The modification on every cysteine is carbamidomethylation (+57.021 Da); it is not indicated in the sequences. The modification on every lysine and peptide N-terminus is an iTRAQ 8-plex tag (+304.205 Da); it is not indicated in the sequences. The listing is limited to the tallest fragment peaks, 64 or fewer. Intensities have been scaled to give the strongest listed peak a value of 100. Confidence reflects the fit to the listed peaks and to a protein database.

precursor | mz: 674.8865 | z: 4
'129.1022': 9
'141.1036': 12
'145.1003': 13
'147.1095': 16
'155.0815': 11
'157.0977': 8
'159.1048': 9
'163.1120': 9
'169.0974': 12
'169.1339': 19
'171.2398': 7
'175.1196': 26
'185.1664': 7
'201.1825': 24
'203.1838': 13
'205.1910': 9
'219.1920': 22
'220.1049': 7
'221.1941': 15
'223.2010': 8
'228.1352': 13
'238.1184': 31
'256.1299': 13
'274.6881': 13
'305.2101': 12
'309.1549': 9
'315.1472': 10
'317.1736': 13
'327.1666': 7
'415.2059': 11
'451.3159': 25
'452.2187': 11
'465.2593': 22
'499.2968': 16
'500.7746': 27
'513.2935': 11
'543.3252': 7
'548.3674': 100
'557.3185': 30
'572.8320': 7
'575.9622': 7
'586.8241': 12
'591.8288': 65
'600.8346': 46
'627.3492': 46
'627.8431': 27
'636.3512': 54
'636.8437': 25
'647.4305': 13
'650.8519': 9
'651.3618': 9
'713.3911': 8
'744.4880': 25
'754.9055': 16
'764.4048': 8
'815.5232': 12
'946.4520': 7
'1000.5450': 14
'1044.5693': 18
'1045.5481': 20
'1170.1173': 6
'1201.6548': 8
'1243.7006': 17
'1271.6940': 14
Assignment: ARPAGGDAISAPGTAAGGVAPVPK
Match probability: 90%
Alternatives: none in contention
Modifications: only the fixed ones
Calculated monoisotopic mass: 2695.5231 Da
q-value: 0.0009
Measured neutral mass: 2695.517 Da
Assignments:
- 451.3159: y1
- 548.3674: y2
- 274.6881: y2++
- 647.4305: y3
- 744.4880: y4
- 815.5232: y5
- 465.2593: b7++
- 1000.5450: b8
- 500.7746: b8++
- 557.3185: b9++
- 600.8346: b10++
- 1271.6940: b11
- 636.3512: b11++
- 713.3911: b13++
- 591.8288: b10-H2O++
- 627.3492: b11-H2O++
- 627.8431: b11-NH3++
- 754.9055: b14-H2O++
- 1243.7006: a11
- 129.1022: internal GV-CO
- 155.0815: internal PG
- 157.0977: internal GV
- 169.0974: internal PA
- 228.1352: internal GVA
- 238.1184: internal SAP-H2O
- 256.1299: internal SAP
- 327.1666: internal APGT
- 305.2101: tag ion

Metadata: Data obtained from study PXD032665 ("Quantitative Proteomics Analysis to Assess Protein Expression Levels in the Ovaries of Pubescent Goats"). The origin of the sample is Capra hircus. Conditions of this sample: strain: Anhui white goat; material: ovary; itraq mix: prepubertal and pubertal ovaries. The enzyme used for digestion was trypsin. The instrument used was Q Exactive HF.